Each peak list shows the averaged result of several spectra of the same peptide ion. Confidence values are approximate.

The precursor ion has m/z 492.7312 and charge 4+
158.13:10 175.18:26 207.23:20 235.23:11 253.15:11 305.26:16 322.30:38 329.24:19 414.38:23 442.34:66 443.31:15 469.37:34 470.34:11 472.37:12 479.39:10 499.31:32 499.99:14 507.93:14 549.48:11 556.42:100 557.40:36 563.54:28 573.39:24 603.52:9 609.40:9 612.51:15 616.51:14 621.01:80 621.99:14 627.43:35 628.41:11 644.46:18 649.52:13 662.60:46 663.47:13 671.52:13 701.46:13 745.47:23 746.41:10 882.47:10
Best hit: RDGLMATHDQDTASFFR (99%)
PTMs: none
Calculated mass: 1966.8956 Da
Bond coverage: 13 of 16
Annotation: y1 (175.18), y2 (322.30), y3 (469.37), y3++ (235.23), y4 (556.42), y5 (627.43), b3 (329.24), b5 (573.39), b6 (644.46), b7 (745.47), b8 (882.47), b9++ (499.31), b10++ (563.54), b11++ (621.01), b12++ (671.52), y2-NH3 (305.26), y5-H2O (609.40), y10-H2O++ (603.52), a4 or b11+++ (414.38), b12-H2O++ or y11++ (662.60), y3 isotope (470.34), y4 isotope (557.40), y5 isotope (628.41), b7 isotope (746.41)

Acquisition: The sample under study is from Zea mays. MS/MS fragmentation: HCD. Low-resolution MS/MS; allow 0.5 m/z on fragment masses.